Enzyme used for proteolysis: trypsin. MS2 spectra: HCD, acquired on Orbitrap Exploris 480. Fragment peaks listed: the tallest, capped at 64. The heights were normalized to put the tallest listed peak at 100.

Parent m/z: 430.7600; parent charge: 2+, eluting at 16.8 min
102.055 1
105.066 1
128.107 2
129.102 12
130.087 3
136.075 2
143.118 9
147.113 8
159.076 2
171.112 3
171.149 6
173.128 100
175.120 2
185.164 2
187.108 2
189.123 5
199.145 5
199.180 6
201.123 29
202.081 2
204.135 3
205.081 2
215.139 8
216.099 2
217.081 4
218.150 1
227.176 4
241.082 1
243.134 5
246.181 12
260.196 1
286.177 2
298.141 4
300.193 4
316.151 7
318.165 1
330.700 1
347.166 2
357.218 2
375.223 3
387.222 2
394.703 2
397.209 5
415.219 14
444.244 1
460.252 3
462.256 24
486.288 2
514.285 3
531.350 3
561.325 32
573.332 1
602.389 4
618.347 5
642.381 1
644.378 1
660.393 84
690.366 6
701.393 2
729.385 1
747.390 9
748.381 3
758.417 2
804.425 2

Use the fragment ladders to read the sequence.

A neutral mass of 859.505 Da follows from the precursor at m/z 430.7600 with charge 2+.

y-ion series, C-terminus onward, starting at 19.018 (water plus a proton):
y1 147.113: +128.095 = K
y2 246.181: +99.068 = V
y3 375.223: +129.042 = E
y4 462.256: +87.033 = S
y5 561.325: +99.069 = V
y6 660.393: +99.068 = V
Between the last y ion and the whole peptide (MH+): 200.12 = tentatively L/I + S, or T + V, order unknown

b ladder as read from the N-terminus, with a proton (1.007) as the base:
b2 201.123: +200.116 = tentatively L/I + S, or T + V, order unknown
b3 300.193: +99.070 = V
b? 486.288: +186.095 = tentatively W, or S + V, order unknown
Interval from the last b ion to the full peptide (MH+ less H2O): 356.21 = a stretch of undetermined residues

Partial sequence: (200.116 Da)VVSEVK.

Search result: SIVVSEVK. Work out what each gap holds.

200.116 Da is SI, whose residues add up to 200.116.
Whole peptide: calculated 859.501 Da, measured 859.505.

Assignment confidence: 99%
Ions assigned:
* 102.06 = Imm-E
* 129.10 = y1-H2O
* 130.09 = y1-NH3
* 147.11 = y1
* 171.15 = internal VV-CO
* 173.13 = a2
* 187.11 = internal VS
* 199.15 = internal VV
* 201.12 = b2
* 217.08 = internal SE
* 246.18 = y2
* 286.18 = internal VVS
* 298.14 = internal VSE-H2O
* 300.19 = b3
* 316.15 = internal VSE
* 330.70 = y6++
* 375.22 = y3
* 415.22 = internal VVSE
* 444.24 = y4-H2O
* 462.26 = y4
* 486.29 = b5
* 561.33 = y5
* 642.38 = y6-H2O
* 660.39 = y6
Further peaks fit a co-eluting peptide: TGGALLGDR, 2+, precursor 430.24. Ions: b2 159.08, y1 175.12, b3 216.10, y3 347.17, y4 460.25, y5 573.33, y7 701.39, y8 758.42